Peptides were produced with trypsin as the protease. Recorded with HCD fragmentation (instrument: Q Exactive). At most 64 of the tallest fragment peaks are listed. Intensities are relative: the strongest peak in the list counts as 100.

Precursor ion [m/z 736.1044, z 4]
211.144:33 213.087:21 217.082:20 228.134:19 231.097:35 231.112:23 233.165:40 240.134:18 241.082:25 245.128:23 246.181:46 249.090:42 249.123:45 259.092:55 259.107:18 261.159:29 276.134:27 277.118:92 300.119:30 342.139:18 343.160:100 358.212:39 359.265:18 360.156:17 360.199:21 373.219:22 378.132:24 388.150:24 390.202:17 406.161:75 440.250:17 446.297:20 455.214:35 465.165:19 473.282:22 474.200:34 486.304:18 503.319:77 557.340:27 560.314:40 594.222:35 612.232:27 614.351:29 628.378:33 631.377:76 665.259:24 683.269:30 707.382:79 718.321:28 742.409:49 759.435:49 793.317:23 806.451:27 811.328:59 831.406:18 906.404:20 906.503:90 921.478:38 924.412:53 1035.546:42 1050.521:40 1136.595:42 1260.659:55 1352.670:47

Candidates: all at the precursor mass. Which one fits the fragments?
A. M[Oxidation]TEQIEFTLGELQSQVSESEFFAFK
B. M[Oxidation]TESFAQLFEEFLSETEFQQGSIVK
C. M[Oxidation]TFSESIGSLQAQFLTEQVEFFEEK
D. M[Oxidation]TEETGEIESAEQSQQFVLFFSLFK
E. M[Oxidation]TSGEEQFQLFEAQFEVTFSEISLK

M[Oxidation]TESFAQLFEEFLSETEFQQGSIVK (B). Totals of matched b and y ions: 2 for A, 17 for B, 2 for C, 2 for D and 1 for E.

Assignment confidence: firm
Fragment annotation: internal FE at 277.118, y8 at 906.503, y5 at 503.319, y6 at 631.377, internal FEE at 406.161, b7 at 811.328, internal EE at 259.092, b8 at 924.412, y7-NH3 at 742.409, y7 at 759.435, y12 at 1352.670, y2 at 246.181, internal FE-CO at 249.123, b2 at 249.090, y10 at 1136.595, y9 at 1035.546, internal LF-CO at 233.165, internal TE at 231.097, b5-H2O at 594.222, b6 at 683.269, y6-NH3 at 614.351, internal LF at 261.159, b5 at 612.232, internal FQ at 276.134, internal EE-H2O at 241.082, b6-H2O at 665.259, internal FEE-H2O at 388.150, b3 at 378.132, b7-H2O at 793.317, internal TE-H2O at 213.087, b8-H2O at 906.404, y4 at 446.297, internal ES at 217.082, b4 at 465.165, y3 at 359.265, internal FE-H2O at 259.107, internal LFE at 390.202